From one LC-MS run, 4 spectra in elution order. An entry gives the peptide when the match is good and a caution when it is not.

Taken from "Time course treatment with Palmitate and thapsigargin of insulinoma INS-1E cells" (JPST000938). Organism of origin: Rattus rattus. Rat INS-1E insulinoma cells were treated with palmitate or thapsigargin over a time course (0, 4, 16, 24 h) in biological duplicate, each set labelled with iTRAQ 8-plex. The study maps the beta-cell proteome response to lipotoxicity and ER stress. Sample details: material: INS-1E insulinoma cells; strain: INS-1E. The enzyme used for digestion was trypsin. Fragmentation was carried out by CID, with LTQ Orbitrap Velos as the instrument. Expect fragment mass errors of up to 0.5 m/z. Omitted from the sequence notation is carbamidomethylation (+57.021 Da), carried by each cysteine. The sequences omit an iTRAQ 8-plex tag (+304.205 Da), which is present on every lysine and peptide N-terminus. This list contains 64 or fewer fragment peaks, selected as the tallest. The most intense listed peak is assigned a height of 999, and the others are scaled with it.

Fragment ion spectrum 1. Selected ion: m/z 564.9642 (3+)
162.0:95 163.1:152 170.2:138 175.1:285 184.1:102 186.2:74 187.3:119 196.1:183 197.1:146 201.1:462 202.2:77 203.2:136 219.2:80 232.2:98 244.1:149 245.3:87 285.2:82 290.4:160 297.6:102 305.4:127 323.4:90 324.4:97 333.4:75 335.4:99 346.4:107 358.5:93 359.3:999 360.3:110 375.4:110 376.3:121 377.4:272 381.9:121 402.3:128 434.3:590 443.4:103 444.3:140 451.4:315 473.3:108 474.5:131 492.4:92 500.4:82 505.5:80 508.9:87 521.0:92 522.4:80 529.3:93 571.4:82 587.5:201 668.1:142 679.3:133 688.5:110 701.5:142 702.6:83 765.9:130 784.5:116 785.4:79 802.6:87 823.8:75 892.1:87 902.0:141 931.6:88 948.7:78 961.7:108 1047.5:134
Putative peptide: no reliable match
Observed mass: 1691.871 Da

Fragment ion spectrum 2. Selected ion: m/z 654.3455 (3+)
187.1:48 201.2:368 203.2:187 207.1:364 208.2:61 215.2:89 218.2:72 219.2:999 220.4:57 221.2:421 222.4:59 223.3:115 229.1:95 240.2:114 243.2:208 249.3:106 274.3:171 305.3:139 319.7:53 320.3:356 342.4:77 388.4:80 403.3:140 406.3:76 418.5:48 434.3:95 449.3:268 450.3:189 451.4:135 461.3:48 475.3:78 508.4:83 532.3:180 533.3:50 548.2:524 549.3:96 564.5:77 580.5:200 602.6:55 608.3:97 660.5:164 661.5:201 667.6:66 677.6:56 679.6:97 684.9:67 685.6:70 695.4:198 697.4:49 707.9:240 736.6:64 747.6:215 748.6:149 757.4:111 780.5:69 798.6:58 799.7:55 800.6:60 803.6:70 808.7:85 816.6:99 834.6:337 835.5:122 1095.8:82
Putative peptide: no peptide assigned
Observed mass: 1960.015 Da

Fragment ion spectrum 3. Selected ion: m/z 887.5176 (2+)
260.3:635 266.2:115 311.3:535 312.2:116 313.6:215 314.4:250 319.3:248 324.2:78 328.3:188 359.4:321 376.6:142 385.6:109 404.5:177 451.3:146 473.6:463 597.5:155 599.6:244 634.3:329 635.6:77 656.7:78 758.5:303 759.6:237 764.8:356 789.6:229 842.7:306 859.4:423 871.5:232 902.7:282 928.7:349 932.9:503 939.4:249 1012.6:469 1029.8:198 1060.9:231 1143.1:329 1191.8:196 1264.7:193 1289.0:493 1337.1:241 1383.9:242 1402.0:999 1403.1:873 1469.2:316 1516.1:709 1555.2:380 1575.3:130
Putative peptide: unassigned
Observed mass: 1773.021 Da

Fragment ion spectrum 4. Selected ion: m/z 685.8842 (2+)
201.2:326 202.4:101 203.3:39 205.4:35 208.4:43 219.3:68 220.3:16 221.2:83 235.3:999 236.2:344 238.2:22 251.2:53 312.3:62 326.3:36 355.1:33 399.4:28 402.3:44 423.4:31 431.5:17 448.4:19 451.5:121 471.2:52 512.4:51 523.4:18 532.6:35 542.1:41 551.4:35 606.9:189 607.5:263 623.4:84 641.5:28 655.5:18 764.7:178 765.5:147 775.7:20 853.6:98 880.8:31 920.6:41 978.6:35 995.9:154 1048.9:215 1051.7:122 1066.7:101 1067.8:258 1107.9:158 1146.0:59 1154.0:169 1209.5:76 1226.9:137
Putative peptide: unassigned
Observed mass: 1369.754 Da